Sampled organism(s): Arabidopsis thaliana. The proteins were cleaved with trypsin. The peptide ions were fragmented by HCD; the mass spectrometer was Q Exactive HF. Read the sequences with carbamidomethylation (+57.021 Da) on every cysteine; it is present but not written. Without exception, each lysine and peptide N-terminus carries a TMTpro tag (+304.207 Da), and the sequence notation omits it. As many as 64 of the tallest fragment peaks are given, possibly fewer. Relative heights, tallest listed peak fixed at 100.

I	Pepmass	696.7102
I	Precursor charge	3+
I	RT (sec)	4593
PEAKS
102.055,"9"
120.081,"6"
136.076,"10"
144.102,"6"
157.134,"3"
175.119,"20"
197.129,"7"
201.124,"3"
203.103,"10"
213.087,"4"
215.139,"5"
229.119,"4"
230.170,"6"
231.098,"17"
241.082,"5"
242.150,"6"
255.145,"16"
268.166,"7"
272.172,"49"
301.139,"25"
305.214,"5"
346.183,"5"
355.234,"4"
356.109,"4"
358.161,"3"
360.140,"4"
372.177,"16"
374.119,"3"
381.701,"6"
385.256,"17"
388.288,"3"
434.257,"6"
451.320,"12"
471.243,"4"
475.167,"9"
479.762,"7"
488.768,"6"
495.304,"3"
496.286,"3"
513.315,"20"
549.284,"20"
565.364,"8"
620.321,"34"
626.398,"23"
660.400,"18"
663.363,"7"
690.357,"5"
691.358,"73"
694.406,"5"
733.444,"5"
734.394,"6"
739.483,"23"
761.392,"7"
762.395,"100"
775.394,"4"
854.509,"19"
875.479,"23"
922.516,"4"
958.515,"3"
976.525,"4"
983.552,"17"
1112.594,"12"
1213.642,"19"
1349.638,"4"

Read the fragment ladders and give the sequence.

The precursor at m/z 696.7102 with charge 3+ has a neutral mass of 2087.109 Da.

y series, C-terminal residue first, counted from water plus a proton (19.018):
y1 175.119: +156.101 = R
y2 272.172: +97.053 = P
y3 385.256: +113.084 = L/I
y4 513.315: +128.059 = Q
y5 626.398: +113.083 = L/I
y6 739.483: +113.085 = L/I
y7 854.509: +115.026 = D
y8 983.552: +129.043 = E
y9 1112.594: +129.042 = E
y10 1213.642: +101.048 = T
Step from the final y ion to the whole peptide (MH+): 874.47 = a gap, left open

With a proton (1.007) as the starting point, the b ladder from the N-terminus reads:
b1 434.257: +433.250 = E with the terminal +304.21
b2 549.284: +115.027 = D
b3 620.321: +71.037 = A
b4 691.358: +71.037 = A
b5 762.395: +71.037 = A
b6 875.479: +113.084 = L/I
b7 976.525: +101.046 = T
b 1349.638: +373.113 = a gap, left open

EDAAAITEEDLLQIPR is the matched peptide, and its calculated mass is 2087.107 Da. These steps cannot tell L from I.

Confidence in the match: secure
Peak labels: immonium E = 102.055; y1+ = 175.119; internal IT-H2O = 197.129; internal DL-CO = 201.124; internal TE-CO = 203.103; internal TE-H2O = 213.087; internal IT = 215.139; internal DL = 229.119; internal TE = 231.098; internal LQ = 242.150; y2-NH3+ = 255.145; y2+ = 272.172; intact tag = 305.214; internal LLQ = 355.234; internal EED-H2O = 356.109; internal EDL = 358.161; internal TEE = 360.140; internal EED = 374.119; y3+ = 385.256; b1+ = 434.257; internal EDLL = 471.243; internal TEED = 475.167; y4-H2O+ = 495.304; y4-NH3+ = 496.286; y4+ = 513.315; b2+ = 549.284; b3+ = 620.321; y5+ = 626.398; a4+ = 663.363; b4+ = 691.358; y6+ = 739.483; b5+ = 762.395; y7+ = 854.509; b6+ = 875.479; b7-H2O+ = 958.515; b7+ = 976.525; y8+ = 983.552; y9+ = 1112.594; y10+ = 1213.642; b10+ = 1349.638